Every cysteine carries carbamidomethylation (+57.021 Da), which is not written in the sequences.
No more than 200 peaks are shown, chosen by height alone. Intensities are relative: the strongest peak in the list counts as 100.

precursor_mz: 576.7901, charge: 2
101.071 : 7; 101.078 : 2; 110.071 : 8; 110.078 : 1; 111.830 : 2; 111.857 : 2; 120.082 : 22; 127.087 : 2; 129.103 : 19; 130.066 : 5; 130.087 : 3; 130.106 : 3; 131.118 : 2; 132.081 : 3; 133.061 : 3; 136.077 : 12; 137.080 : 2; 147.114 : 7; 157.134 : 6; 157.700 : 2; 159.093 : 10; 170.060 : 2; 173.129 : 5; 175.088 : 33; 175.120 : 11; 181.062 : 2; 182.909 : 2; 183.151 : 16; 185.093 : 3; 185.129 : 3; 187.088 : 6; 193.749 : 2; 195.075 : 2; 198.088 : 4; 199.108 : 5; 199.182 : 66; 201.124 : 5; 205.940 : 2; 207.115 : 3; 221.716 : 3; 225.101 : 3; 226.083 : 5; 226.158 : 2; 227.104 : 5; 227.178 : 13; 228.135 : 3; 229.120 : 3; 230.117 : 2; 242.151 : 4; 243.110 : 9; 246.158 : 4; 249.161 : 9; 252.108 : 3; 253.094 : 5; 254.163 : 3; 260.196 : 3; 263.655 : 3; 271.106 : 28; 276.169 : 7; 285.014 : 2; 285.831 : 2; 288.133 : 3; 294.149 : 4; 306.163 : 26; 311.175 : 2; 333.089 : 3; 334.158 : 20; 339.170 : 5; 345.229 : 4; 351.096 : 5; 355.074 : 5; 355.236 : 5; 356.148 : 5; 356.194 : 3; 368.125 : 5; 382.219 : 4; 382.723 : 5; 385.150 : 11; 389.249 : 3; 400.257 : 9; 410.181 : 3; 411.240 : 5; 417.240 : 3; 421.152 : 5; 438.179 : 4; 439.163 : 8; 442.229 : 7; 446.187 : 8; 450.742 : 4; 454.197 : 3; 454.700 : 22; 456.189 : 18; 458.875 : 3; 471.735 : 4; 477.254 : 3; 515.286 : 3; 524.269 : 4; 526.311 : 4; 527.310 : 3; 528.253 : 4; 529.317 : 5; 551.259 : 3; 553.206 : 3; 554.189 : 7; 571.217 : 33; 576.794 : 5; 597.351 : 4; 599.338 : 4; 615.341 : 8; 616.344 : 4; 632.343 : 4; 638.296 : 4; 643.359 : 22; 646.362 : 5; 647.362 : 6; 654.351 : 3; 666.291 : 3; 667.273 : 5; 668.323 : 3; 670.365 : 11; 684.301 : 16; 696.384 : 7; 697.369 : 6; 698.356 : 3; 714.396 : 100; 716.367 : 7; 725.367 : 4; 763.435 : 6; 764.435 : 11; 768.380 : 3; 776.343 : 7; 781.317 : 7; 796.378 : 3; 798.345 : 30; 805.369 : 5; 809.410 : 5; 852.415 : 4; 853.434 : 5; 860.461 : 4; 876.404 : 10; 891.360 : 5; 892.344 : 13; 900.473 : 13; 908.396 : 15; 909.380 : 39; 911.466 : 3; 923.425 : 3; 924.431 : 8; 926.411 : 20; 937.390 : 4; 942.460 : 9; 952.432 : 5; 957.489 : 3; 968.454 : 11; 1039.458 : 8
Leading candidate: LIQNLDANHD (confident, 99%)
Modified residues: none
Chemical formula: C48H77N15O18
Calculated mass: 1151.5571 Da
Backbone bonds with an ion: 7 of 9
Protein match: Protein S100-A16 (S100A16, Q96FQ6)
Residues: 62-71
Organism: Homo sapiens
Termini: one end was not made by the enzyme
Order not fixed by the main ion series: H9-D10
Ions assigned: immonium Q 101.07, immonium H 110.07, a2 199.18, b2 227.18, y2-H2O 253.09, y2 271.11, b3 355.24, internal IQN 356.19, y3-NH3 368.13, y3 385.15, y4-H2O 438.18, y4-NH3 439.16, y8-H2O 2+ 454.70, y4 456.19, y5-H2O 553.21, y5-NH3 554.19, y5 571.22, p 2+ 576.79, y6-H2O 666.29, y6-NH3 667.27, y6 684.30, y7-NH3 781.32, y7 798.35, y8-H2O 908.40, y8-NH3 909.38, y8 926.41

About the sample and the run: Organism: Homo sapiens. The sample: strain: RKO; material: cell lysate; health: colorectal cancer; treatment: glyceraldehyde 3-phosphate. Digestion was done with trypsin. Run on Orbitrap Fusion Lumos, fragmented with HCD.